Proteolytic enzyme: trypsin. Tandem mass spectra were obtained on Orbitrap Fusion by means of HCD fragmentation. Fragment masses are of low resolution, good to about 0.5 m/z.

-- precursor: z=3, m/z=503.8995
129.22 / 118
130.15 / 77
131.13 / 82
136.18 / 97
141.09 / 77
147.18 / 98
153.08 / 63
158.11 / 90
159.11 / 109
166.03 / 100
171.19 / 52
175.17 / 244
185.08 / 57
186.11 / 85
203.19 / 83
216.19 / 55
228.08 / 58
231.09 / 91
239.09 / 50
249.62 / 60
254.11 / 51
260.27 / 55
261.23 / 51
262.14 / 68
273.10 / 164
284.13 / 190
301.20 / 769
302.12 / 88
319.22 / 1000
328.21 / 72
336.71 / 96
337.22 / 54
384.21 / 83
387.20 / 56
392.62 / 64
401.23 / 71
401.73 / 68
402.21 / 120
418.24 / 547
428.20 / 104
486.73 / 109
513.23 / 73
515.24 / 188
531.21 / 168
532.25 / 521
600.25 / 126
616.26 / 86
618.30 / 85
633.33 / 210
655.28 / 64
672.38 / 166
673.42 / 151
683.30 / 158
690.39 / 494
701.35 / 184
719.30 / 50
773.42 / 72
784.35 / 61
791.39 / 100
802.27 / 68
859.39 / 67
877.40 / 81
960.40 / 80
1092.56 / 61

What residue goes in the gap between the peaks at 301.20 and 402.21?
Peak-to-peak difference 101.01; matches threonine (T), residue mass 101.05.

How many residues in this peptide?
The peptide is 14 residues long.

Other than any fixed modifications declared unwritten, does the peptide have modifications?
No modifications to list.

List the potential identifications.
YHTESTTGTNVGSR
ID confidence: almost certain

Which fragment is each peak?
136.18	imm(Y)
158.11	y1-NH3+
175.17	y1+
262.14	y2+
273.10	a2+
301.20	b2+
319.22	y3+
336.71	y7-H2O++
384.21	b3-H2O+
387.20	y8-H2O++
401.23	y4-NH3+
401.73	b7-H2O++
402.21	b3+
418.24	y4+
513.23	b4-H2O+
515.24	y5-NH3+
531.21	b4+
532.25	y5+
600.25	b5-H2O+
618.30	b5+
633.33	y6+
672.38	y7-H2O+
690.39	y7+
701.35	b6-H2O+
719.30	b6+
773.42	y8-H2O+
791.39	y8+
802.27	b7-H2O+
859.39	b8-H2O+
877.40	b8+
960.40	b9-H2O+
1092.56	b10+

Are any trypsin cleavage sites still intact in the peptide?
Missed sites: 0.